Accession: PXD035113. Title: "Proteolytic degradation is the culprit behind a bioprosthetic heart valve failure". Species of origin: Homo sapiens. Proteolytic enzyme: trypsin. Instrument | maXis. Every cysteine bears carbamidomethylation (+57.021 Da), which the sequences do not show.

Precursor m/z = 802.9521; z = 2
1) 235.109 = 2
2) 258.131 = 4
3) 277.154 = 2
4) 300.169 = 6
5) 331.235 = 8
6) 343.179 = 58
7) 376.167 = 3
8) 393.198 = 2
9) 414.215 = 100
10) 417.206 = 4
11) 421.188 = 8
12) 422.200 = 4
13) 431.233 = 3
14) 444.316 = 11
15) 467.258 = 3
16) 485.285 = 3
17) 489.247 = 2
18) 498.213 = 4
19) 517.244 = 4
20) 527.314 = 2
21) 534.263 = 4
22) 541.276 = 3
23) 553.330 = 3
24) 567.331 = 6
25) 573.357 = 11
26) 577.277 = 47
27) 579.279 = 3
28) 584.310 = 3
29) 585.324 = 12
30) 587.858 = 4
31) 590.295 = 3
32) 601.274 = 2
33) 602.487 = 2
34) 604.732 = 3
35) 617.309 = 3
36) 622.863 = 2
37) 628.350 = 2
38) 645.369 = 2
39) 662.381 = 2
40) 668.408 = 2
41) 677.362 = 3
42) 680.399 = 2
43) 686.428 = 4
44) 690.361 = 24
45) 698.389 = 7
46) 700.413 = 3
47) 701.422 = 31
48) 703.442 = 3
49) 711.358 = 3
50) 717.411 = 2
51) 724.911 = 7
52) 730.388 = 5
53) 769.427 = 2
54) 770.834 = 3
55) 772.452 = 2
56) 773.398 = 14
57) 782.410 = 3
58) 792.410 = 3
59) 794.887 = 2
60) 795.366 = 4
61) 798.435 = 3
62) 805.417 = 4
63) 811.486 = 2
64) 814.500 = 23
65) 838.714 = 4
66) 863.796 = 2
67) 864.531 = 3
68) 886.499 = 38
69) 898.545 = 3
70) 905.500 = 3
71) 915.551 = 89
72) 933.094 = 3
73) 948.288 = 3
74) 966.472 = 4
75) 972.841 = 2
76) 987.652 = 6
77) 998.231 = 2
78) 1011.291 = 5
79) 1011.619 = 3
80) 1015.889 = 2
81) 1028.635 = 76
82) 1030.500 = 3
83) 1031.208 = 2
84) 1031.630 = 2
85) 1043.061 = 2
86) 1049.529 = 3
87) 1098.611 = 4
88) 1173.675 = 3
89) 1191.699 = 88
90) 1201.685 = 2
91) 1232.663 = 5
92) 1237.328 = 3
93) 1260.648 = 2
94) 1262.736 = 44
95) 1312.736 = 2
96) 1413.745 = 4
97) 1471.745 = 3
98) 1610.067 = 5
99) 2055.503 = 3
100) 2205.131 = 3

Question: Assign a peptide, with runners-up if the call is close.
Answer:
- [+43.0058]-LWAYLTIQELLAK 90%

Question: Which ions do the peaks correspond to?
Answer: int. AY 235.109 | int. YL 277.154 | y3 331.235 | b2 343.179 | b3 414.215 | int. WAY 421.188 | y4 444.316 | y5 573.357 | b4 577.277 | y11-H2O^2 622.863 | b5 690.361 | y6 701.422 | y12^2 724.911 | b6-H2O 773.398 | y7 814.500 | y8 915.551 | y9-NH3 1011.619 | y9 1028.635 | y10-H2O 1173.675 | y10 1191.699 | y11 1262.736

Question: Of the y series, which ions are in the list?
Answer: y3, y4, y5, y6, y7, y8, y9, y10, y11 and y12.